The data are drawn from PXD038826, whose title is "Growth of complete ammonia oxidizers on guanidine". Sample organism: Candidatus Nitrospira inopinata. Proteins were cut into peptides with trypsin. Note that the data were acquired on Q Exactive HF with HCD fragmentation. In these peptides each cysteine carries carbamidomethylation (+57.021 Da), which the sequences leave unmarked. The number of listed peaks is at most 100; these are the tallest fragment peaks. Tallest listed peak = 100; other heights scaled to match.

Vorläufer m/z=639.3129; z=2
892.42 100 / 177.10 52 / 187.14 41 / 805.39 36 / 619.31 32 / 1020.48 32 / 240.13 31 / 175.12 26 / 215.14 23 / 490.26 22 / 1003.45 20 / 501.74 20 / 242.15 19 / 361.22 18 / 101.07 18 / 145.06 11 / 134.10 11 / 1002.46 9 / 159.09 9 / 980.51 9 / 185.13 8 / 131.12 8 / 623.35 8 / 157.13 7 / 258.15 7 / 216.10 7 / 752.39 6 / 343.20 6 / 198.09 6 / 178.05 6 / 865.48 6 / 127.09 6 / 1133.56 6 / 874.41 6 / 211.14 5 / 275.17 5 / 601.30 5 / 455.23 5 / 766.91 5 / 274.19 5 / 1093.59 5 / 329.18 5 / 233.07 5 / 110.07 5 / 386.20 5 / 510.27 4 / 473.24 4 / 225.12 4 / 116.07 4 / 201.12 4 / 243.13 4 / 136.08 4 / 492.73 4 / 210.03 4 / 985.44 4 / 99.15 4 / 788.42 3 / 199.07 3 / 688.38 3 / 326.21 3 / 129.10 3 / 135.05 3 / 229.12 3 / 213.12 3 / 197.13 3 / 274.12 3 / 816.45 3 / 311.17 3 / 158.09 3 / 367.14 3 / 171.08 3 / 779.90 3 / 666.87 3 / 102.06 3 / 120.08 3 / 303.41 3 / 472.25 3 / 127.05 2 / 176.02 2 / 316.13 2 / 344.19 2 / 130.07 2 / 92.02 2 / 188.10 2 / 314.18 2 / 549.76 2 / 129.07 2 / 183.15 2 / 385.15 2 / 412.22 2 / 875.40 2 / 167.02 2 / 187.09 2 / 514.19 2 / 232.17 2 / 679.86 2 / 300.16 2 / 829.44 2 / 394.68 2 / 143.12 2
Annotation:
101.07,immonium Q
102.06,immonium E
145.06,b1
158.09,y1-NH3
159.09,immonium W
175.12,y1
188.10,int. QS-CO
198.09,int. QS-H2O
216.10,int. QS
240.13,b2-H2O
242.15,int. LQ
258.15,b2
274.12,int. SW
274.19,y2
311.17,int. LQS-H2O
316.13,int. WE
329.18,int. LQS
344.19,y3-NH3
361.22,y3
386.20,b3
394.68,y6-NH3(2+)
455.23,b4-H2O
472.25,y4-H2O
473.24,b4
490.26,y4
501.74,y8-H2O(2+)
601.30,y5-H2O
619.31,y5
805.39,y6
874.41,y7-H2O
875.40,y7-NH3
892.42,y7
1002.46,y8-H2O
1003.45,y8-NH3
1020.48,y8
1133.56,y9
Interpretation: (carb)-TLQSWEESVR, probable, 90%
Modified residues: carbamylation on the N-terminus; Theoretical neutral mass: 1276.6048 Da; Bond coverage: 9 of 9; Protein: Outer membrane protein OprM (oprM, A0A0S4KS28); Location: 188-197; Precursor neutral mass: 1276.611 Da; Residues whose order the peaks leave open: none